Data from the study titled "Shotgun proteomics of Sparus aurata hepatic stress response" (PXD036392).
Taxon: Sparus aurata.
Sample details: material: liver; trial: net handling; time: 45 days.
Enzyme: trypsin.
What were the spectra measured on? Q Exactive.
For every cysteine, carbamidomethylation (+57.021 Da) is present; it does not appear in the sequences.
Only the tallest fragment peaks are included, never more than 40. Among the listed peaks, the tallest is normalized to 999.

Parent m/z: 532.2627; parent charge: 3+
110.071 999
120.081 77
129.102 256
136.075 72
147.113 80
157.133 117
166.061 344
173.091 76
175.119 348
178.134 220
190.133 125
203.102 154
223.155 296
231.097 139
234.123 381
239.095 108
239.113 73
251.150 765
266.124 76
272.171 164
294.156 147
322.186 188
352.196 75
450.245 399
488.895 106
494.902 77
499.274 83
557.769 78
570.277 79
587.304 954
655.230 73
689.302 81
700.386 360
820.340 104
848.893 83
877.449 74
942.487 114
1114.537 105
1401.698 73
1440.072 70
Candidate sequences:
1. LHTEGDNQLHQFR (confidence 99%)
Formula: C68H103N23O22; Calculated mass: 1593.7648 Da; Bonds covered: 9 of 12; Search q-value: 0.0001; Organism: Sparus aurata
Peak annotations:
110.071 imm H
587.304 y4
251.150 b2
450.245 y3
700.386 y5
175.119 y1
223.155 a2
322.186 y2
203.102 int(TE-28)
294.156 y4(2+)
231.097 int(TE)
942.487 y7
1114.537 y9
570.277 y4-17
557.769 y9(2+)
120.081 imm F
266.124 int(HQ)
352.196 b3
239.113 int(HT)